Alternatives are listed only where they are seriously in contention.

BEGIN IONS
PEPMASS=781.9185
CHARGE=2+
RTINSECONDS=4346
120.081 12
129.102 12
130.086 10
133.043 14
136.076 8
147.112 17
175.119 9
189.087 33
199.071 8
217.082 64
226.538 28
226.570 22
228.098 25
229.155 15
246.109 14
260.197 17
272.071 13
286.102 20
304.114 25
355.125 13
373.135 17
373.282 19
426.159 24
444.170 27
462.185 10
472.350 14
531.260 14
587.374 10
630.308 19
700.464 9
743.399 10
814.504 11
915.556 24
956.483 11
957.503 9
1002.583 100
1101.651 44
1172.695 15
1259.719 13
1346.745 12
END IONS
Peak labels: 129.10 -> y1-H2O, 130.09 -> y1-NH3, 147.11 -> y1, 189.09 -> a2, 199.07 -> b2-H2O, 217.08 -> b2, 228.10 -> int(SSA-H2O), 246.11 -> int(SSA), 260.20 -> y2, 286.10 -> b3-H2O, 304.11 -> b3, 373.14 -> b4-H2O, 373.28 -> y3, 444.17 -> b5-H2O, 462.19 -> b5, 472.35 -> y4, 587.37 -> y5, 700.46 -> y6, 814.50 -> y7, 915.56 -> y8, 1002.58 -> y9, 1101.65 -> y10, 1172.70 -> y11, 1259.72 -> y12, 1346.75 -> y13
Top hit: SESSAVSTNLDVLIK
Assignment confidence: near certain, 99%
Elemental formula: C66H115N17O26
Theoretical neutral mass: 1561.8199 Da
Error: +1.6 ppm
Bonds covered: 13 of 14

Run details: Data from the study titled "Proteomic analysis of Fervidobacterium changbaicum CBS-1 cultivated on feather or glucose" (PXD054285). The sample originates from Fervidobacterium changbaicum. The sample: strain: CBS-1; genome: CP026721. Proteolysis: trypsin. Instrument = Orbitrap Exploris 480.